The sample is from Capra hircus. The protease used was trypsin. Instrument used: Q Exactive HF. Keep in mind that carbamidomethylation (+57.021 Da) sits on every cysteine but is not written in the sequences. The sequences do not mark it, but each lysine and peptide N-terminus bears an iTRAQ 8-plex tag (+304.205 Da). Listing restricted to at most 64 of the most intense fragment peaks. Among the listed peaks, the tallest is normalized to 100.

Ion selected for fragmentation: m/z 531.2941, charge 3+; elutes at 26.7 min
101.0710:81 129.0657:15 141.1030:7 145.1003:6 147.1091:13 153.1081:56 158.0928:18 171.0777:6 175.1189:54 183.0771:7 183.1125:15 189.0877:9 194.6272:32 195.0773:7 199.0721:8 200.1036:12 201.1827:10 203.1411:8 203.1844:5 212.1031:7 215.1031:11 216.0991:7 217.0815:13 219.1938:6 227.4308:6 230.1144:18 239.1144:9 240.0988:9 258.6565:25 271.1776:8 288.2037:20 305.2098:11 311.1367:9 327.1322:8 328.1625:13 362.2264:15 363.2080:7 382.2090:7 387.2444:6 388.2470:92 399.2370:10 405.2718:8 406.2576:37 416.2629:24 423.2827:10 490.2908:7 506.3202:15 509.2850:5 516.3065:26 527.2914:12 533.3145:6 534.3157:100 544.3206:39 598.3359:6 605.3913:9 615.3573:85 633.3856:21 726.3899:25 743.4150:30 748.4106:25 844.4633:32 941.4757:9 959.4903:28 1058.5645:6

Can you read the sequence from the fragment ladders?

The 3+ precursor at m/z 531.2941 corresponds to a neutral mass of 1590.860 Da.

The y ions, taken from the C-terminus, build up from water plus a proton (19.018):
y1 175.1189: +156.1011 = R
y2 288.2037: +113.0848 = L/I
y3 416.2629: +128.0592 = Q
y4 544.3206: +128.0577 = Q
y5 615.3573: +71.0367 = A
y6 743.4150: +128.0577 = Q
y7 844.4633: +101.0483 = T
y8 959.4903: +115.0270 = D
y9 1058.5645: +99.0742 = V
Subtract the last y ion from the whole peptide (MH+): 533.30 = a gap consistent with Q + T, after taking off the terminal +304.21

From the N-terminus, the b series, with one proton (1.007) as its origin:
b1 406.2576: +405.2503 = T with the terminal +304.21
b2 534.3157: +128.0581 = Q
b3 633.3856: +99.0699 = V
b4 748.4106: +115.0250 = D

Matched to TQVDTQAQQLR, 1590.863 Da calc. The mass differences alone cannot distinguish L from I.

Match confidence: very high
Fragment assignments:
  101.07 immonium Q
  158.09 y1-NH3
  175.12 y1
  189.09 internal DT-CO
  199.07 internal DT-H2O
  200.10 internal QA
  212.10 internal TQ-H2O
  215.10 internal VD
  217.08 internal DT
  230.11 internal TQ
  271.18 y2-NH3
  288.20 y2
  305.21 cleaved tag
  328.16 internal QAQ
  399.24 y3-NH3
  406.26 b1
  416.26 y3
  506.32 a2
  516.31 b2-H2O
  527.29 y4-NH3
  534.32 b2
  544.32 y4
  598.34 y5-NH3
  605.39 a3
  615.36 y5
  633.39 b3
  726.39 y6-NH3
  743.42 y6
  748.41 b4
  844.46 y7
  941.48 y8-H2O
  959.49 y8
  1058.56 y9